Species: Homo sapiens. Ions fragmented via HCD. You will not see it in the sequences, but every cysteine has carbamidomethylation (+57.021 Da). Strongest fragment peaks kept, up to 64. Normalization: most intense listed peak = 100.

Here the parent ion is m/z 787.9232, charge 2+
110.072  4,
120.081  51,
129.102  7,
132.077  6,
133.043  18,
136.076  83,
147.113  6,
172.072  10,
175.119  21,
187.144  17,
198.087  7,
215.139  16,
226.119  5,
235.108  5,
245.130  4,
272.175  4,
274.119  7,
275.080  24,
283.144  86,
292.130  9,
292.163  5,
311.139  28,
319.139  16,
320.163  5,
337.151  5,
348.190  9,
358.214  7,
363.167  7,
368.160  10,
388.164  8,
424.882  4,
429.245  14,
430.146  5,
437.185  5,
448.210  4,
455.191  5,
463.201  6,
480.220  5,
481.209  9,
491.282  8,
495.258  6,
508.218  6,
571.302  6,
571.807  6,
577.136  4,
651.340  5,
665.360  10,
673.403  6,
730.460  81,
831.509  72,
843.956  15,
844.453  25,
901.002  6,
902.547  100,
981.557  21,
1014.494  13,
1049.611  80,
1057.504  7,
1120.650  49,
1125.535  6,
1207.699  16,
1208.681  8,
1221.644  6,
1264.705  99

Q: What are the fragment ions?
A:
y1 175.119
y6 730.460
y7 831.509
y8 902.547
y9 1049.611
y10 1120.650
y12 1264.705
b2 311.139
b3 368.160
b4 455.191
b4-18 437.185
b5-18 508.218
a2 283.144
internal PF 245.130
internal FGS-18 274.119
internal FGS 292.130
internal FAT 320.163
internal PFL 358.214
internal FGSA 363.167
immonium F 120.081
immonium Y 136.076

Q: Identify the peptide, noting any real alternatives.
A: YFGSAFATPFLVVR
ID confidence: near certain, 99%
Other possibilities: nothing close

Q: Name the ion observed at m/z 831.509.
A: The identity of the m/z 831.509 peak is y7: the last 7 residues (TPFLVVR), charge 1+.